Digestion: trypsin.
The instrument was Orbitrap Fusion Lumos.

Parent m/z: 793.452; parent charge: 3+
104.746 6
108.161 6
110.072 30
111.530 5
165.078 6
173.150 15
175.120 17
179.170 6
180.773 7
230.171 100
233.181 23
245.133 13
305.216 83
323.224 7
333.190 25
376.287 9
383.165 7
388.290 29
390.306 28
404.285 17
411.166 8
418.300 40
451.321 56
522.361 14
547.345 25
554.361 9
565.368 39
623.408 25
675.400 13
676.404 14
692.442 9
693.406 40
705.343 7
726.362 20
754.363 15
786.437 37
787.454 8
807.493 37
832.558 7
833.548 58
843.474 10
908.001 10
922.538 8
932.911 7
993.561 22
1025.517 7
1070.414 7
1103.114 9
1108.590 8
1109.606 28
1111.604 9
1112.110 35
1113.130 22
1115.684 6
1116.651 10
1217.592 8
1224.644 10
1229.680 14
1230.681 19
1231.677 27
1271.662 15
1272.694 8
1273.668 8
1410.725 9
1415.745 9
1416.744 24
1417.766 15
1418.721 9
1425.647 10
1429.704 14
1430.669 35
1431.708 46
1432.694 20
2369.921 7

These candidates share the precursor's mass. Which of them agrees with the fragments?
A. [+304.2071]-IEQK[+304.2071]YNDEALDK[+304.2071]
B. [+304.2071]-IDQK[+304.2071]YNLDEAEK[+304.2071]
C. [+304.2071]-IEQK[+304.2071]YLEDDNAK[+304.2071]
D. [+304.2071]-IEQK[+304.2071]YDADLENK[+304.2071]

Candidate D: [+304.2071]-IEQK[+304.2071]YDADLENK[+304.2071].

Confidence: high, 99%
Identified fragments: 451.32 (y1); 565.37 (y2); 807.49 (y4); 993.56 (y6); 1108.59 (y7); 1271.66 (y8); 418.30 (b1); 547.35 (b2); 675.40 (b3); 554.36 (b4^2); 693.41 (b6^2); 786.44 (b8^2); 676.40 (y3-18); 843.47 (y9-18^2); 908.00 (y10-17^2); 390.31 (a1); 787.45 (p-18^3); 305.22 (intact tag)